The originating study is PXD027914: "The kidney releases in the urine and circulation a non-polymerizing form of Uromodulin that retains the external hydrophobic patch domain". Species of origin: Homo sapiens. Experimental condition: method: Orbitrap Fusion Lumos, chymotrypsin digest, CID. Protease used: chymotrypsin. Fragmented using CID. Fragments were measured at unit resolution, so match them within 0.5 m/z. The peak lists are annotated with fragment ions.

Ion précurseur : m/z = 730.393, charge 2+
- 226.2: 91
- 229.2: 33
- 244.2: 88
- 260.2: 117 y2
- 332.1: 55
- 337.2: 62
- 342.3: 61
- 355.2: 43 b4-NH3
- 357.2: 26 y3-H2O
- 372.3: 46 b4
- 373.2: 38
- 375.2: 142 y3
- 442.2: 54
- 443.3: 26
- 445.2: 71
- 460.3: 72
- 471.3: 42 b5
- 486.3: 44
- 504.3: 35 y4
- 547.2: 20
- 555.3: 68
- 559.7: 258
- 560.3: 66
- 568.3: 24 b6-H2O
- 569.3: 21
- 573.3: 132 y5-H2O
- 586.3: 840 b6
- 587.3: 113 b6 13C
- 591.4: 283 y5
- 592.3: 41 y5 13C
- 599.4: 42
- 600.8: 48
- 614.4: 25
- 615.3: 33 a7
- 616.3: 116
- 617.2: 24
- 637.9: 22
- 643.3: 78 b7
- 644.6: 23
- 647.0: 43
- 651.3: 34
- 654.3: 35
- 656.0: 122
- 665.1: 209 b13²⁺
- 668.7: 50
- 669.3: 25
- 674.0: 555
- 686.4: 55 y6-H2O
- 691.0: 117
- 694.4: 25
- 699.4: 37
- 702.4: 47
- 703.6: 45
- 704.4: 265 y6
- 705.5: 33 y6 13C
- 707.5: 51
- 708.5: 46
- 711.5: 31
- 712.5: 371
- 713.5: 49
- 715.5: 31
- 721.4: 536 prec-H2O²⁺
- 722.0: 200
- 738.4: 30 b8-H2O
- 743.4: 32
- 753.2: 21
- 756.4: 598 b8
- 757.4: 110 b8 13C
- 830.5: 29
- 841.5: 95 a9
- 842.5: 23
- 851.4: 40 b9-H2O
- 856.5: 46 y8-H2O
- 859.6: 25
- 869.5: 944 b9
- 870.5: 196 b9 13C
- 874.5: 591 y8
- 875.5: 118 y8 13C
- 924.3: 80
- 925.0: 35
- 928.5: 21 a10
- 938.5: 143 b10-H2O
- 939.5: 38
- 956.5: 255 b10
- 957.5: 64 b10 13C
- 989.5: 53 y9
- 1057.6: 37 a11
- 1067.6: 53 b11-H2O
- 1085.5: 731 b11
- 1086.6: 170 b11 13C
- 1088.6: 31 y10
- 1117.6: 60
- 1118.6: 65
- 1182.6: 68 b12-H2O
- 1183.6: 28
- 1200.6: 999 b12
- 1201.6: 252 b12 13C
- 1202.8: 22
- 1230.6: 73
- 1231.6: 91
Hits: {"GTGRVDGILSEDKL": "99%"}
Molecular formula: C61H106N18O23; Bond coverage: 10 of 13; Observed mass: 1458.771 Da; Stretches of unproven order: G1-R4